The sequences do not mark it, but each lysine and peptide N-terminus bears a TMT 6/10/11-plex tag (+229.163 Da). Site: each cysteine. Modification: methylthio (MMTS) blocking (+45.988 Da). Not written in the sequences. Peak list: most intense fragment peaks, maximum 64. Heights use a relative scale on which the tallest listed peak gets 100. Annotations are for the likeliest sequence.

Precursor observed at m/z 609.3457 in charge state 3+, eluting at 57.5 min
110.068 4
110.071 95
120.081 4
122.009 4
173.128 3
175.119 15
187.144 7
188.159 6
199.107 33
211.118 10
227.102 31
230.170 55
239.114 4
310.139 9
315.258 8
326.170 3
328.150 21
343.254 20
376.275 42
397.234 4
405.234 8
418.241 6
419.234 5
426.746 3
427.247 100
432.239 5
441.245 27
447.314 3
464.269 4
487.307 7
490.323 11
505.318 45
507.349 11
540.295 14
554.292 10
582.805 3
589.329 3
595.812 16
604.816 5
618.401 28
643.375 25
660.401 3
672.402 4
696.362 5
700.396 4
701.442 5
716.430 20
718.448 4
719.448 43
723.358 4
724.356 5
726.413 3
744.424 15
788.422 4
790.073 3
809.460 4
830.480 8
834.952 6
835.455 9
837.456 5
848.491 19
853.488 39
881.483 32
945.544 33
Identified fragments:
H immonium: 110.071
F immonium: 120.081
int PE-CO: 199.107
int TH-CO: 211.118
int PE: 227.102
tag ion: 230.170
int TH: 239.114
int PET-H2O: 310.139
a(1)+: 315.258
int PET: 328.150
b(1)+: 343.254
y(1)+: 376.275
b(5)-H2O++: 432.239
b(5)++: 441.245
y(6)-H2O++: 464.269
y(2)-H2O+: 487.307
b(2)+: 490.323
y(2)+: 505.318
b(7)++: 554.292
b(8)-H2O++: 595.812
b(8)++: 604.816
y(3)+: 618.401
b(3)+: 643.375
y(4)-H2O+: 701.442
a(4)+: 716.430
y(4)+: 719.448
b(4)-H2O+: 726.413
b(4)+: 744.424
y(5)-H2O+: 830.480
y(5)+: 848.491
a(5)+: 853.488
b(5)+: 881.483
y(6)+: 945.544
Suggested sequence: LFH[+15.9949]THPETLEK
P(correct): 90%
PTMs: oxidation on H3 | Molecular formula: C78[13C]8H134N18[15N]2O23 | Calculated monoisotopic mass: 1825.0140 Da | Intensity explained: 74% | Source protein: Myoglobin (MB, P02170) | Location: 33-43 | Organism: Oryctolagus cuniculus | Order taken from the database: none

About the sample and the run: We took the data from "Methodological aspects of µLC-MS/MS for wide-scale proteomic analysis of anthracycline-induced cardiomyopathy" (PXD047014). The material is from Oryctolagus cuniculus. The study tests whether microflow LC-MS/MS can replace nanoflow LC-MS/MS for deep TMT-based proteomics, applied to rabbit left ventricular myocardium from severe daunorubicin-induced cardiomyopathy. Three daunorubicin-treated and three saline control rabbits were TMT-labelled, pooled, and analysed after 1D or 2D (high-pH fractionation) separation. Conditions of this sample: strain: New Zealand White; material: left ventricular myocardium; tmt channels: daunorubicin-treated and saline control, 3 animals each. Proteolysis was carried out with trypsin. MS2 spectra: HCD, acquired on Q Exactive.